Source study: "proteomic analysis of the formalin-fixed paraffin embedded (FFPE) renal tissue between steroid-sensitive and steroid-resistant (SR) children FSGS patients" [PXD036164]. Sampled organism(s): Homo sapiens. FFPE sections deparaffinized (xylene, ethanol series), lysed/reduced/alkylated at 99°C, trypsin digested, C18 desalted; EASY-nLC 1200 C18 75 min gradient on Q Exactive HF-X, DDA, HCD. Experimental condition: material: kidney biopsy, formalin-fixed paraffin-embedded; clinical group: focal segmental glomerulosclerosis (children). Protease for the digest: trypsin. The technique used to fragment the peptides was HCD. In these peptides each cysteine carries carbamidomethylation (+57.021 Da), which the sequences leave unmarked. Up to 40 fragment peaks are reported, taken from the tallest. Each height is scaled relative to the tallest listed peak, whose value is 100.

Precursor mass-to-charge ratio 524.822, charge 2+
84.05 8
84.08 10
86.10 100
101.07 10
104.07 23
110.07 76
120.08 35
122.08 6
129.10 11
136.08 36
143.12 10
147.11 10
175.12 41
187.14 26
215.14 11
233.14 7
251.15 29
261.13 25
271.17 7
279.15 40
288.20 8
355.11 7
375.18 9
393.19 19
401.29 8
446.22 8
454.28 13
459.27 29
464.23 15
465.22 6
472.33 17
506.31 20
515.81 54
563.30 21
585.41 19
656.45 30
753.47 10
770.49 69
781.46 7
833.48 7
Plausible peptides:
  (fo)-LHNALALIR (strong, 90%)
PTMs: formylation on the N-terminus; Formula: C47H81N15O12; Calculated mass: 1047.6189 Da; Intensity explained: 67%; Bond coverage: 8 of 8; Protein's organism: Homo sapiens; Observed mass: 1047.629 Da
Ions assigned:
84.05 8 ?
84.08 10 ?
86.10 100 immonium L/I
101.07 10 ?
104.07 23 ?
110.07 76 immonium H
120.08 35 ?
122.08 6 ?
129.10 11 ?
136.08 36 ?
143.12 10 ?
147.11 10 ?
175.12 41 y1
187.14 26 ?
215.14 11 ?
233.14 7 ?
251.15 29 a2
261.13 25 b2-H2O
271.17 7 y2-NH3
279.15 40 b2
288.20 8 y2
355.11 7 ?
375.18 9 b3-H2O
393.19 19 b3
401.29 8 y3
446.22 8 b4-H2O
454.28 13 y8 2+
459.27 29 ?
464.23 15 b4
465.22 6 ?
472.33 17 y4
506.31 20 ?
515.81 54 precursor-H2O 2+
563.30 21 ?
585.41 19 y5
656.45 30 y6
753.47 10 y7-NH3
770.49 69 y7
781.46 7 ?
833.48 7 ?